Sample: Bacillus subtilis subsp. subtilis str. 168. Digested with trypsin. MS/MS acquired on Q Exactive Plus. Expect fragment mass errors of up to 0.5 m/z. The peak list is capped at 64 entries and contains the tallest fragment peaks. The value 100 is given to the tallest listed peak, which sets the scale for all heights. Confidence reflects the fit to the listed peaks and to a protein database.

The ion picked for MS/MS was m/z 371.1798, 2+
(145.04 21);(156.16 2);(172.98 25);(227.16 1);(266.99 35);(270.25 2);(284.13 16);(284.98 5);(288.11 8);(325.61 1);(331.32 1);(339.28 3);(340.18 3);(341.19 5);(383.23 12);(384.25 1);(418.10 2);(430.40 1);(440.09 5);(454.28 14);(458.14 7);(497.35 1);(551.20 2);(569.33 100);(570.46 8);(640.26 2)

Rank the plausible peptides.
TADAVGAH (99%)

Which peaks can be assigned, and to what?
145.04,a2
156.16,y1
172.98,b2
227.16,y2
270.25,b3-18
284.13,y3
288.11,b3
341.19,b4-18
383.23,y4
384.25,y4 M+1
440.09,b5-18
454.28,y5
458.14,b5
569.33,y6
570.46,y6 M+1
640.26,y7

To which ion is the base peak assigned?
At m/z 569.33: y6, corresponding to the last 6 residues (DAVGAH), charge 1+.